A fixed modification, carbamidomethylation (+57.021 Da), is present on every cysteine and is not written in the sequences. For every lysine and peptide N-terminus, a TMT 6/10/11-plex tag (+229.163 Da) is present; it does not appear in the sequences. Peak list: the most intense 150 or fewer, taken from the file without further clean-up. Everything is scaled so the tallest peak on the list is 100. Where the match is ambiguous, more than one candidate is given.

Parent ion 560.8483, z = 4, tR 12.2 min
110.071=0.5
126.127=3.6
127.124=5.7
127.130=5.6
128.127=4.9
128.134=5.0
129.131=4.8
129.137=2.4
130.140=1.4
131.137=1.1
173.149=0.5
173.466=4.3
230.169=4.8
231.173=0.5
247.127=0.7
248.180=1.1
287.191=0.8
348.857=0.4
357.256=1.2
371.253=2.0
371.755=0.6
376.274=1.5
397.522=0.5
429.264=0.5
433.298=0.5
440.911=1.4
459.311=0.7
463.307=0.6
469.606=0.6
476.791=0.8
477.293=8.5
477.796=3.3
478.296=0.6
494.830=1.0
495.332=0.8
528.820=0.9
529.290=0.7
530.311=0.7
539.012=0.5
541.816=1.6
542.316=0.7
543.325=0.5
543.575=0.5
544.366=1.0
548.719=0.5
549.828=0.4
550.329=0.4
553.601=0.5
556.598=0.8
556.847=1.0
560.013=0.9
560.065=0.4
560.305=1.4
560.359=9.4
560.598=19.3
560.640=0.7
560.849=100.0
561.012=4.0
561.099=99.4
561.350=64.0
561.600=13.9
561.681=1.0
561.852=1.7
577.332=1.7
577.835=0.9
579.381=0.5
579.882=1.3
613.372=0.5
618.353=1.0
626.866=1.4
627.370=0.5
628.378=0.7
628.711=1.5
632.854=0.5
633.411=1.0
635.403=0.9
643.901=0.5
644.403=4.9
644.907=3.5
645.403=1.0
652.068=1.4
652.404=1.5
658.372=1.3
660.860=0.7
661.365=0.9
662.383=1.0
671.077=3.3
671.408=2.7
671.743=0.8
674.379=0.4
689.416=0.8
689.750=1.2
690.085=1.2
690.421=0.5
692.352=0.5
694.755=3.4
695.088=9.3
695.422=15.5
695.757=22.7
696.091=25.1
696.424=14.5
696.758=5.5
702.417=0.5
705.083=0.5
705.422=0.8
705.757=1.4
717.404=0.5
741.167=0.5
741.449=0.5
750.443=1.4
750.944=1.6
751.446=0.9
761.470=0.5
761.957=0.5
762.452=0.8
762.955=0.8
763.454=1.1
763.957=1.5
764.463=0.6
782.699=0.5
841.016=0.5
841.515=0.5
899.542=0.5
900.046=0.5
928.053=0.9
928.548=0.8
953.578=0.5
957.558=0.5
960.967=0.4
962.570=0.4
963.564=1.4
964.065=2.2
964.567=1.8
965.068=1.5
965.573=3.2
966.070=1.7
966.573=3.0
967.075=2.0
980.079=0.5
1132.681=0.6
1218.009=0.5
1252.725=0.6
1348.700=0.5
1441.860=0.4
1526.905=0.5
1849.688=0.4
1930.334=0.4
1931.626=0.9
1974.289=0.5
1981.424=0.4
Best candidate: GPKPDEAVAKPSK
ID confidence: very strong, 99%
Could also be: n/a
Modified residues: only the fixed ones | Monoisotopic mass: 2239.3711 Da | Error: -3.1 ppm | Intensity explained: 63% | Bonds covered: 10 of 12 | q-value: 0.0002 | Protein's organism: Chaetomium thermophilum | Precursor neutral mass: 2239.364 Da | Residues the ladder does not order: P2-K3, P4-D5
Marked peaks:
560.849: precursor++++
561.099: precursor++++ iso1
561.350: precursor++++ iso2
561.600: precursor++++ iso3
477.293: b5++
127.124: reporter ion
127.130: reporter ion
128.134: reporter ion
644.403: y8++
128.127: reporter ion
230.169: cleaved tag
129.131: reporter ion
126.127: reporter ion
644.907: y8++ iso1
477.796: b5++ iso1
129.137: reporter ion
371.253: b3++
577.332: b7++
541.816: b6++
750.944: y10++ iso1
652.404: y12+++ iso1
376.274: y1
652.068: y12+++
626.866: b8++
130.140: reporter ion
750.443: y10++
579.882: y7++
131.137: reporter ion
544.366: y6++
618.353: b8-NH3++
645.403: y8++ iso2
662.383: b9++
494.830: y5++
751.446: y10++ iso2
635.403: y8-H2O++
577.835: b7++ iso1
287.191: b1
495.332: y5++ iso1
459.311: y4++
542.316: b6++ iso1
478.296: b5++ iso2
1252.725: b8
463.307: y2
371.755: b3++ iso1
841.016: b10++
231.173: cleaved tag iso1
627.370: b8++ iso1
841.515: b10++ iso1
953.578: b5

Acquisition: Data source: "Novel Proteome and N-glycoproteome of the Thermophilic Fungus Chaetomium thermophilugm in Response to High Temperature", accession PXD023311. The material is from Thermochaetoides thermophila. Sample conditions: strain: CGMCC 3.17990; material: mycelium; medium: CCM medium; time: 3 days growth; temperature: 30, 50 and 55 °C mixed in one TMT set; fraction: 10. Protease used: trypsin. For these measurements the instrument was Q Exactive Plus and fragmentation was done by HCD.